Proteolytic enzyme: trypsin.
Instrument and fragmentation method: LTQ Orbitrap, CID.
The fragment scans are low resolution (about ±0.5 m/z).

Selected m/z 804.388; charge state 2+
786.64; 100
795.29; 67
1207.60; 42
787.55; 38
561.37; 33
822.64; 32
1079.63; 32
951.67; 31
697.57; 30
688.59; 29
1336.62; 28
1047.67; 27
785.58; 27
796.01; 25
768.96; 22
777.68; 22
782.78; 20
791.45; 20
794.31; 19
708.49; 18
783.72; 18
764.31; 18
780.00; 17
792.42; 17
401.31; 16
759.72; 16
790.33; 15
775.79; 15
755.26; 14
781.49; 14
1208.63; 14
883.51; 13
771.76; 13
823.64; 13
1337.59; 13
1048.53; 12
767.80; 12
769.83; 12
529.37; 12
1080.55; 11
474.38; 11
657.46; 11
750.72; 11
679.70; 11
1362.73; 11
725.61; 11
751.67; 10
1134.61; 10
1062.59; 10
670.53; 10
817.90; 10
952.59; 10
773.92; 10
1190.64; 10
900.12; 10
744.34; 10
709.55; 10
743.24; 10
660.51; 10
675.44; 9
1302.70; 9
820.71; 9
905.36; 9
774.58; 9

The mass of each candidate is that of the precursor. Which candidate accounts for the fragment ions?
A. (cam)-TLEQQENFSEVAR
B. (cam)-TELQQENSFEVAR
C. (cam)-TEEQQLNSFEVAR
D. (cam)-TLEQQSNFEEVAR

A
Matching the b and y ions to the spectrum gives 17 for A, 15 for B, 9 for C and 13 for D.

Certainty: strong
Close rivals: TLE(cam)QQENFSEVAR - very weak
Peak assignments, assuming the first: 786.64 is b6, 795.29 is p-H2O(2+), 1207.60 is y10, 787.55 is b6+i, 561.37 is y5, 822.64 is y7, 1079.63 is y9, 951.67 is y8, 1336.62 is y11, 1047.67 is b8, 708.49 is y6, 401.31 is b3, 1208.63 is y10+i, 883.51 is b7-NH3, 823.64 is y7+i, 1337.59 is y11+i, 1048.53 is b8+i, 529.37 is b4, 1080.55 is y9+i, 474.38 is y4, 657.46 is b5, 1362.73 is b11, 725.61 is y12(2+), 1134.61 is b9, 1062.59 is y9-NH3, 952.59 is y8+i, 1190.64 is y10-NH3, 709.55 is y6+i